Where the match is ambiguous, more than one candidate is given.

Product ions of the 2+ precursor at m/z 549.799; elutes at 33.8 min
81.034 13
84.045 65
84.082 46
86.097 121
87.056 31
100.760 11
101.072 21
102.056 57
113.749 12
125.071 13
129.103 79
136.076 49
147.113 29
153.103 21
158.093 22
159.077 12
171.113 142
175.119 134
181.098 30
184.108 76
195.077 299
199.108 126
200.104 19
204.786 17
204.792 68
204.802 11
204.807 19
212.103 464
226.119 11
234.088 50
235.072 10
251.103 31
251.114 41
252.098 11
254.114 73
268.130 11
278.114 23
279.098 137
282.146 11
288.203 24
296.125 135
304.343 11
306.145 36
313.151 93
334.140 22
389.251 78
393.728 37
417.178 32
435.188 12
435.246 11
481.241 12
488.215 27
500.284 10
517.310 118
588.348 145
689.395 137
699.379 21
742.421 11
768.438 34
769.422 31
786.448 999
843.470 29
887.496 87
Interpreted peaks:
m/z 175.119: y1 +R
m/z 288.203: y2 +L
m/z 389.251: y3 +T
m/z 517.310: y4 +Q
m/z 588.348: y5 +A
m/z 689.395: y6 +T
m/z 786.448: y7 +P
m/z 393.728: y7^2+
m/z 887.496: y8 +T
m/z 212.103: b2 +NP
m/z 313.151: b3 +T
m/z 158.093: y1-17
m/z 500.284: y4-17
m/z 768.438: y7-18
m/z 769.422: y7-17
m/z 435.246: y8-18^2+
m/z 195.077: b2-17
m/z 296.125: b3-17
m/z 87.056: a1
m/z 184.108: a2
m/z 171.113: PT-28 internal
m/z 181.098: PT-18 internal
m/z 199.108: PT internal
m/z 200.104: AQ internal
m/z 84.045: immonium Q-17
m/z 86.097: immonium L/I
m/z 101.072: immonium Q
Peptide: NPTPTAQTLR - near certain
PTMs: none
Formula: C46H79N15O16
Calculated monoisotopic mass: 1097.5829 Da
Bond coverage: 8 of 9
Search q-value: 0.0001
Observed mass: 1097.583 Da
Order not fixed by the main ion series: N1-P2

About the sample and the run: Proteins were cut into peptides with trypsin. Run on Q Exactive.